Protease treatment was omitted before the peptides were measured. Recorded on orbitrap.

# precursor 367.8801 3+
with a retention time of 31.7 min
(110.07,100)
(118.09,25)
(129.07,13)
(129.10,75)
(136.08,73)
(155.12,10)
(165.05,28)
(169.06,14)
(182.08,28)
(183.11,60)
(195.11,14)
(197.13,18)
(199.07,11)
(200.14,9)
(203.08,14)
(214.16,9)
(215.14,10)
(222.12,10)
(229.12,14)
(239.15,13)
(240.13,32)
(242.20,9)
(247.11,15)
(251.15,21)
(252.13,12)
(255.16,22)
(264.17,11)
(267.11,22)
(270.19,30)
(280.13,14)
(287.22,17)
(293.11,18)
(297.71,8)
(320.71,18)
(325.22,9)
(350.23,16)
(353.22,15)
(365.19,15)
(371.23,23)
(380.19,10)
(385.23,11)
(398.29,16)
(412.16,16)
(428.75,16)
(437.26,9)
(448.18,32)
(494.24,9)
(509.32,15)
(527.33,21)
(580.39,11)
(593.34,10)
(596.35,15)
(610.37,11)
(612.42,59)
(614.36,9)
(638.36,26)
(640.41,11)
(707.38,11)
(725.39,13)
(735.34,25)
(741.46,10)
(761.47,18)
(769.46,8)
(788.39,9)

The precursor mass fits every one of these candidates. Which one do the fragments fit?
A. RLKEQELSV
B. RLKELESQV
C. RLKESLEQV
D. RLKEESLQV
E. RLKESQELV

B, sequence RLKELESQV. Matched b and y ions per candidate: 5 for A, 10 for B, 7 for C, 6 for D and 6 for E.

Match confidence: 99%
Labelled peaks: 118.09 is y1+ | 270.19 is b2+ | 398.29 is b3+ | 527.33 is b4+ | 264.17 is b4++ | 640.41 is b5+ | 320.71 is b5++ | 769.46 is b6+ | 385.23 is b6++ | 428.75 is b7++ | 229.12 is y2-NH3+ | 509.32 is b4-H2O+ | 255.16 is b4-H2O++ | 242.20 is a2+ | 612.42 is a5+ | 741.46 is a6+